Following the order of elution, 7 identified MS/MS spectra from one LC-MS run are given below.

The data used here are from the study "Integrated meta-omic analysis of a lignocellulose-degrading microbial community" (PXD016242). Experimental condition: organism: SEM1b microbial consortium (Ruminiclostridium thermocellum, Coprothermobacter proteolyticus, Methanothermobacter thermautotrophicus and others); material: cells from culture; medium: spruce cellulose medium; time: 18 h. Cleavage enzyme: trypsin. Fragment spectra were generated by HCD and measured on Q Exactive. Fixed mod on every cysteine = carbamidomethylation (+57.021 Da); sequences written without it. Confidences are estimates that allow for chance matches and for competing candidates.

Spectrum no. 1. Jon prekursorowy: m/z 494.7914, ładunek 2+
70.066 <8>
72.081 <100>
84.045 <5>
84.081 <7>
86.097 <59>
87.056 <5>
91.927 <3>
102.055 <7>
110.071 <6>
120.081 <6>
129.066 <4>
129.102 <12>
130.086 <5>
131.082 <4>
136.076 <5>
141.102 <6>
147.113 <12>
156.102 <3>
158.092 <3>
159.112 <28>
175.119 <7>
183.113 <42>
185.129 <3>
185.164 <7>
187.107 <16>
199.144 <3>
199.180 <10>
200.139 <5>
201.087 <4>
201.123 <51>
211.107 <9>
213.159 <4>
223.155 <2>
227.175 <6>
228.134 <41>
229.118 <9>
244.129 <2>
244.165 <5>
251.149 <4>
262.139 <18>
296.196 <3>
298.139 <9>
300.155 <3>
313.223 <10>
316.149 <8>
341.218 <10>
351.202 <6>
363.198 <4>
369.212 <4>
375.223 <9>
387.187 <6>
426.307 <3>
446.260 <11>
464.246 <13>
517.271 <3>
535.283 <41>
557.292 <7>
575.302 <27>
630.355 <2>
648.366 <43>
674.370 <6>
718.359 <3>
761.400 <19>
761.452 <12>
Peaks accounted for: 72.081 -> Imm-V | 86.097 -> Imm-L/I | 129.066 -> b2 | 158.092 -> y1-NH3 | 175.119 -> y1 | 185.129 -> int. LA | 185.164 -> int. VI-CO | 199.180 -> int. IL-CO | 200.139 -> a3 | 213.159 -> int. VI | 227.175 -> int. IL | 228.134 -> b3 | 313.223 -> a4 | 341.218 -> b4 | 363.198 -> y3 | 464.246 -> y4 | 517.271 -> y5-H2O | 535.283 -> y5 | 630.355 -> y6-H2O | 648.366 -> y6 | 761.452 -> y7
Peptide: AGVILATTSR
Confidence: 0.99
Competing matches: none found
Likely co-fragmented peptide: EVSVEALDK (2+, m/z 495.26): 147.113 -> y1 | 229.118 -> b2 | 262.139 -> y2 | 316.149 -> b3 | 375.223 -> y3 | 446.260 -> y4 | 575.302 -> y5 | 674.370 -> y6 | 761.400 -> y7

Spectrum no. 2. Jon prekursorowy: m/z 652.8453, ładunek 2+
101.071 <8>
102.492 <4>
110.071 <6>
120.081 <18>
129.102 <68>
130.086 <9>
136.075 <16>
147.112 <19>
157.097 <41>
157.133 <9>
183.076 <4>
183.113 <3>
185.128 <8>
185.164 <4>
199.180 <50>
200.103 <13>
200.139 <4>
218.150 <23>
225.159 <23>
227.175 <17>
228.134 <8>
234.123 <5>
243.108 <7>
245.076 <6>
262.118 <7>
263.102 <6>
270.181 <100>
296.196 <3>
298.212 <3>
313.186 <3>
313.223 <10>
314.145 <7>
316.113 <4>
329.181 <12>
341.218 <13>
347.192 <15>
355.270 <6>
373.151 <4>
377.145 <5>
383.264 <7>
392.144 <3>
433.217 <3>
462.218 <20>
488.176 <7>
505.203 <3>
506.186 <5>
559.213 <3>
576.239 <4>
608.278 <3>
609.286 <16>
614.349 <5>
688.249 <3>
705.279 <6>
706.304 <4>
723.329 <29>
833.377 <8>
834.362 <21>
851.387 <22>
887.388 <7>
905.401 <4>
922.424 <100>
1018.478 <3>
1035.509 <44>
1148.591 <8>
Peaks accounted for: 101.071 -> Imm-Q | 120.081 -> Imm-F | 129.102 -> a2 | 130.086 -> y1-NH3 | 147.112 -> y1 | 157.097 -> b2 | 157.133 -> int. IA-CO | 185.128 -> int. IA | 199.180 -> int. II-CO | 200.103 -> int. AQ | 200.139 -> y2-H2O | 218.150 -> y2 | 227.175 -> int. II | 234.123 -> int. NF-CO | 243.108 -> int. QN | 245.076 -> int. DE | 262.118 -> int. NF | 263.102 -> int. FD | 270.181 -> b3 | 298.212 -> int. IIA | 313.186 -> int. IAQ | 314.145 -> int. AQN | 316.113 -> int. DEA | 329.181 -> y3-H2O | 347.192 -> y3 | 355.270 -> a4 | 377.145 -> int. NFD | 383.264 -> b4 | 392.144 -> int. FDE | 462.218 -> y4 | 505.203 -> int. QNFD | 506.186 -> int. NFDE | 609.286 -> y5 | 706.304 -> y6-NH3 | 723.329 -> y6 | 833.377 -> y7-H2O | 834.362 -> y7-NH3 | 851.387 -> y7 | 905.401 -> y8-NH3 | 922.424 -> y8 | 1018.478 -> y9-NH3 | 1035.509 -> y9 | 1148.591 -> y10
Peptide: GVIIAQNFDEAK
Confidence: 0.99
Competing matches: none found

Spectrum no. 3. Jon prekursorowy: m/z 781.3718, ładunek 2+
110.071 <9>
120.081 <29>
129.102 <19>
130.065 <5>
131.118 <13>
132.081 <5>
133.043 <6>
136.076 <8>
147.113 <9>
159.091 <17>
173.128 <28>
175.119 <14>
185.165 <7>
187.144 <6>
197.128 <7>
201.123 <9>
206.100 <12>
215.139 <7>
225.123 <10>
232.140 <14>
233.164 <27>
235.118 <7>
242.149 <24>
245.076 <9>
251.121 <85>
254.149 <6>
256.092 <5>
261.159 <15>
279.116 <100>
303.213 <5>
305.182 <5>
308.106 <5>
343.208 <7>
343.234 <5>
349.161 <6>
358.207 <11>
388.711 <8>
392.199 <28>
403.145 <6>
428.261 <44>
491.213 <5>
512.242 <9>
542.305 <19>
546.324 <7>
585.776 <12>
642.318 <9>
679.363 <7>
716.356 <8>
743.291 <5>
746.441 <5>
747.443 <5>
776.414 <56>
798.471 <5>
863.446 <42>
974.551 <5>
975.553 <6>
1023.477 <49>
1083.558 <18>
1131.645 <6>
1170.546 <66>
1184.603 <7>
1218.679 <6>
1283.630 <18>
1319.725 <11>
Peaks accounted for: 110.071 -> Imm-H | 120.081 -> Imm-F | 133.043 -> Imm-C(cam) | 175.119 -> y1 | 197.128 -> int. PV | 232.140 -> y2 | 233.164 -> int. FI-CO | 235.118 -> int. PH | 251.121 -> a2 | 254.149 -> int. PVG | 261.159 -> int. FI | 279.116 -> b2 | 308.106 -> int. FC | 349.161 -> int. PHN | 388.711 -> y7²⁺ | 392.199 -> b3 | 428.261 -> y4 | 512.242 -> y9²⁺ | 542.305 -> y5 | 585.776 -> y10²⁺ | 642.318 -> y11²⁺ | 679.363 -> y6 | 776.414 -> y7 | 863.446 -> y8 | 1023.477 -> y9 | 1170.546 -> y10 | 1283.630 -> y11
Peptide: MFIFCSPHNPVGR
Confidence: 0.99
Competing matches: none found

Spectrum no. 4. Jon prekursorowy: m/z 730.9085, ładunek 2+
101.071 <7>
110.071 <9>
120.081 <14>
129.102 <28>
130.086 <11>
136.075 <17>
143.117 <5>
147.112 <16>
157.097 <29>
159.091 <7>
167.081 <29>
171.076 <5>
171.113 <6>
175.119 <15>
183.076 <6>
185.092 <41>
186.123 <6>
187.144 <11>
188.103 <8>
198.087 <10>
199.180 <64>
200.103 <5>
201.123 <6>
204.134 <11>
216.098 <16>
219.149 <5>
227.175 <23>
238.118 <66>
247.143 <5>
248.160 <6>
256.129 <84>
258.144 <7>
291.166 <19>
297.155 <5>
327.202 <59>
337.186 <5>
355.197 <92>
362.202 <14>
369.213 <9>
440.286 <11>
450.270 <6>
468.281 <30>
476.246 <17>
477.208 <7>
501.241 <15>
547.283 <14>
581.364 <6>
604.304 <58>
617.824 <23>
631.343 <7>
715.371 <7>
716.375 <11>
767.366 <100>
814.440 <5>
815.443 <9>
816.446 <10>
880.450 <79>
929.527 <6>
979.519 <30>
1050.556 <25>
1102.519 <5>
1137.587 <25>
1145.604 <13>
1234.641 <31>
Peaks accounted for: 129.102 -> y1-H2O | 130.086 -> y1-NH3 | 136.075 -> Imm-Y | 143.117 -> int. AV-CO | 147.112 -> y1 | 157.097 -> int. PS-CO | 167.081 -> int. PS-H2O | 171.113 -> int. AV | 185.092 -> int. PS | 186.123 -> y2-H2O | 198.087 -> int. ASG-H2O | 199.180 -> a2 | 204.134 -> y2 | 216.098 -> int. ASG | 227.175 -> b2 | 238.118 -> int. PSA-H2O | 256.129 -> int. PSA | 258.144 -> int. SAV | 291.166 -> y3 | 355.197 -> int. PSAV | 362.202 -> y4 | 369.213 -> int. LPSA | 468.281 -> int. PSAVI | 476.246 -> y5 | 547.283 -> y6 | 581.364 -> b6 | 604.304 -> y7 | 617.824 -> y13²⁺ | 631.343 -> int. PSAVIY | 767.366 -> y8 | 880.450 -> y9 | 979.519 -> y10 | 1050.556 -> y11 | 1137.587 -> y12 | 1234.641 -> y13
Peptide: ILPSAVIYGANASGK
Confidence: 0.99
Competing matches: none found

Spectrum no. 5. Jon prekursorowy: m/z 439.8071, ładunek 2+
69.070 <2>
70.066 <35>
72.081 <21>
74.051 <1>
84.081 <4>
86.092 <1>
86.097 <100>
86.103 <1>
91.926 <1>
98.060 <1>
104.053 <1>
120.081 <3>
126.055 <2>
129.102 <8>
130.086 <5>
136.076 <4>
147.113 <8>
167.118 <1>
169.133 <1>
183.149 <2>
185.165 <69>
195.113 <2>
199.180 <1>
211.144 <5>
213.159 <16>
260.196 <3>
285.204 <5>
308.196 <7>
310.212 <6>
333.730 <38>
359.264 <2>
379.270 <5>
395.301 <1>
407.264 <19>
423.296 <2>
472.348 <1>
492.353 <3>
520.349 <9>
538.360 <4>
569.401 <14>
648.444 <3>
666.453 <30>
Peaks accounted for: 70.066 -> Imm-P | 72.081 -> Imm-V | 84.081 -> Imm-K-NH3 | 86.097 -> Imm-L/I | 129.102 -> y1-H2O | 130.086 -> y1-NH3 | 147.113 -> y1 | 167.118 -> int. PP-CO | 183.149 -> int. PL-CO | 185.165 -> a2 | 195.113 -> int. PP | 211.144 -> int. PL | 213.159 -> b2 | 260.196 -> y2 | 285.204 -> y5²⁺ | 308.196 -> int. PPL | 310.212 -> b3 | 333.730 -> y6²⁺ | 359.264 -> y3 | 379.270 -> a4 | 407.264 -> b4 | 423.296 -> int. PLVI | 472.348 -> y4 | 492.353 -> a5 | 520.349 -> b5 | 569.401 -> y5 | 666.453 -> y6
Peptide: IVPPLVIK
Confidence: 0.99
Competing matches: none found

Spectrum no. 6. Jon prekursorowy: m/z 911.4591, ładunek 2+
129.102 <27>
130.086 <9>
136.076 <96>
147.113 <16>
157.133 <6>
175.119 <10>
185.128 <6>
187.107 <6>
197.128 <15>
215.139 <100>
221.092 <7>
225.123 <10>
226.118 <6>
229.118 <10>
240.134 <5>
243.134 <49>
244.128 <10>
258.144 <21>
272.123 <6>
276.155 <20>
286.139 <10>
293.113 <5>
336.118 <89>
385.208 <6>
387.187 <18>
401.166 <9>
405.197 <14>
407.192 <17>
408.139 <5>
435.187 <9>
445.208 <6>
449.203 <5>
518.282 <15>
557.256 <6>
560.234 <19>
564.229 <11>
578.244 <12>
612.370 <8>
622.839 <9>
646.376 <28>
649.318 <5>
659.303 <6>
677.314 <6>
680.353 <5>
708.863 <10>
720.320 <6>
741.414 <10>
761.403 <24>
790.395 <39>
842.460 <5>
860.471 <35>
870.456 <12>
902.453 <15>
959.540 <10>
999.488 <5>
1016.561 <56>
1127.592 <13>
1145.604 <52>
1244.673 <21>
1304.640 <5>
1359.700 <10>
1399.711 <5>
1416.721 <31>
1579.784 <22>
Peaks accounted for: 129.102 -> y1-H2O | 130.086 -> y1-NH3 | 136.076 -> Imm-Y | 147.113 -> y1 | 215.139 -> a2 | 221.092 -> int. YG | 225.123 -> b2-H2O | 229.118 -> int. VE | 243.134 -> b2 | 244.128 -> int. DK | 258.144 -> y2-H2O | 272.123 -> int. GDV | 276.155 -> y2 | 286.139 -> int. VEG | 336.118 -> int. YGD | 385.208 -> int. VEGV | 387.187 -> y3-H2O | 401.166 -> int. GDVE | 405.197 -> y3 | 435.187 -> int. YGDV | 445.208 -> b4-H2O | 449.203 -> int. IYGD | 518.282 -> y4 | 560.234 -> b5-H2O | 578.244 -> b5 | 622.839 -> y11²⁺ | 646.376 -> y5 | 649.318 -> a6 | 659.303 -> b6-H2O | 677.314 -> b6 | 680.353 -> y12²⁺ | 708.863 -> y13²⁺ | 761.403 -> y6 | 790.395 -> y14²⁺ | 842.460 -> y7-H2O | 860.471 -> y7 | 902.453 -> precursor-H2O²⁺ | 959.540 -> y8 | 1016.561 -> y9 | 1127.592 -> y10-H2O | 1145.604 -> y10 | 1244.673 -> y11 | 1304.640 -> b12 | 1359.700 -> y12 | 1399.711 -> b13-H2O | 1416.721 -> y13 | 1579.784 -> y14
Peptide: EIYGDVEGVVDKIEEK
Confidence: 0.99
Competing matches: none found

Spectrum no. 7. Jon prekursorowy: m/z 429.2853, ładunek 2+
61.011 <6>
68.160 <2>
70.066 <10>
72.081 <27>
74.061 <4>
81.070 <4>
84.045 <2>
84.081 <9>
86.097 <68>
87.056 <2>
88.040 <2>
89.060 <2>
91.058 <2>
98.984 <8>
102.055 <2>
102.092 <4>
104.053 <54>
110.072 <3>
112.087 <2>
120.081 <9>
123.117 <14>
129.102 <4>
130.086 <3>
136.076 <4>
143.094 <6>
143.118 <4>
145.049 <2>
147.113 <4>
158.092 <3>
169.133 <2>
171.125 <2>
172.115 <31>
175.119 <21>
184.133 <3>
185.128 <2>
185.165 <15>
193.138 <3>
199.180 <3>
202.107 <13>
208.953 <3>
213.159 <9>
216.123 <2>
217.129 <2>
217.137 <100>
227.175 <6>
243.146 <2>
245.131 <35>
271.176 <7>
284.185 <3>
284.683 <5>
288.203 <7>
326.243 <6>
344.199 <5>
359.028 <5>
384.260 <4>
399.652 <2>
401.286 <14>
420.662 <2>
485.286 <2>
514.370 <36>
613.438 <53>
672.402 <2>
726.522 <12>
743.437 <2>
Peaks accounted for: 72.081 -> Imm-V | 86.097 -> Imm-L/I | 104.053 -> Imm-M | 112.087 -> Imm-R-NH3 | 158.092 -> y1-NH3 | 175.119 -> y1 | 185.165 -> int. LV-CO | 199.180 -> int. LL-CO | 213.159 -> int. LV | 217.137 -> a2 | 227.175 -> int. LL | 245.131 -> b2 | 271.176 -> y2-NH3 | 288.203 -> y2 | 326.243 -> int. LVL | 344.199 -> b3 | 384.260 -> y3-NH3 | 401.286 -> y3 | 514.370 -> y4 | 613.438 -> y5 | 726.522 -> y6
Peptide: MLVLLIR
Confidence: 0.99
Competing matches: none found